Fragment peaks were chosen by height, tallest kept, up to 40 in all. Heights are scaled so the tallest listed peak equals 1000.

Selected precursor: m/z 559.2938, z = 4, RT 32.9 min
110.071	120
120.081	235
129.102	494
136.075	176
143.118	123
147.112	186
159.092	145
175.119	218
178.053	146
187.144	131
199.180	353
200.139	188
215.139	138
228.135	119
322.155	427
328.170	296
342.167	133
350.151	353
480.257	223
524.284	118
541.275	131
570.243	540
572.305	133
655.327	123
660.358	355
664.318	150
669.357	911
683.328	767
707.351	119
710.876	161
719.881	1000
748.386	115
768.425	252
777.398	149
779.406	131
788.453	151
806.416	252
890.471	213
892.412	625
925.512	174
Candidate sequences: {"FNH[Carbamidomethyl]NLLPSETVHKPELSSK": "20%", "[Carbamidomethyl]-FNHNLLPSETVHKPELSSK": "15%"}
The peaks do not settle the modification site.
Peak labels for the leading candidate: 110.071 -> immonium H, 120.081 -> immonium F, 129.102 -> y1-H2O+, 147.112 -> y1+, 342.167 -> b5++, 480.257 -> y13+++, 570.243 -> b4+, 655.327 -> b11++, 660.358 -> y6+, 683.328 -> b5+, 710.876 -> y13-H2O++, 719.881 -> y13++, 788.453 -> y7+, 925.512 -> y8+

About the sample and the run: Organism: Mus musculus. Sample details: material: keratinocytes; genotype: Cre-inducible TurboID-MAP3K1 transgenic. Enzyme used for proteolysis: trypsin. Spectra from Orbitrap Eclipse, fragmentation method HCD.